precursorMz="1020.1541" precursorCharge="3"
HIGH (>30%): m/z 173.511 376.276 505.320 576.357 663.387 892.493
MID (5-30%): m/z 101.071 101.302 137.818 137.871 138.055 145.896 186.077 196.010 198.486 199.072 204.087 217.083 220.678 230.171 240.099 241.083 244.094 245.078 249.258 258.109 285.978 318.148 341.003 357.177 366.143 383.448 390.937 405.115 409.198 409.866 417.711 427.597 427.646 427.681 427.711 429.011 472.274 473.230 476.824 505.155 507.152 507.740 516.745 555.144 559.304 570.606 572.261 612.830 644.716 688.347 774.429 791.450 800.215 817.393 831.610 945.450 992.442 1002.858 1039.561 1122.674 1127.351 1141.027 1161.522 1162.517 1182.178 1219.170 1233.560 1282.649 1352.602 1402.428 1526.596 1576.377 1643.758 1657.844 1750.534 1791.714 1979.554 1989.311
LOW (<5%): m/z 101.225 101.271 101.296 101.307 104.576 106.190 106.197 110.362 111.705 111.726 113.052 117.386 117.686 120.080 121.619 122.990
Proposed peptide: (tmt)-NQSEEQSEASSEQLDQFTQSAEK(tmt)
Estimated confidence: high
Precursor mass error: -0.4 ppm
Backbone bonds with an ion: 14 of 22
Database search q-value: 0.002
Organism: Homo sapiens
Neutral mass: 3057.440 Da
Fragment matches: 101.071 -> imm. Q | 120.080 -> imm. F | 230.171 -> cleaved tag | 357.177 -> internal QLD | 376.276 -> y1 | 472.274 -> b2 | 505.320 -> y2 | 559.304 -> b3 | 576.357 -> y3 | 663.387 -> y4 | 688.347 -> b4 | 774.429 -> y5-NH3 | 791.450 -> y5 | 817.393 -> b5 | 892.493 -> y6 | 945.450 -> b6 | 1039.561 -> y7 | 1161.522 -> b8 | 1162.517 -> b8 isotope | 1282.649 -> y9

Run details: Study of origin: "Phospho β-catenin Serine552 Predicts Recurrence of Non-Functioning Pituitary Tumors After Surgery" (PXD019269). The sample was taken from Homo sapiens. Sample conditions: material: pituitary tumour tissue; clinical group: non-functioning pituitary tumour; extract: TiO2 phosphopeptide enrichment; tmt channels: non-invasive/non-recurrent (126), invasive (127, 129), recurrent (130); fraction: bRPLC fraction 5. The peptides result from digestion with trypsin. Fragmentation was carried out by HCD, with LTQ Orbitrap as the instrument.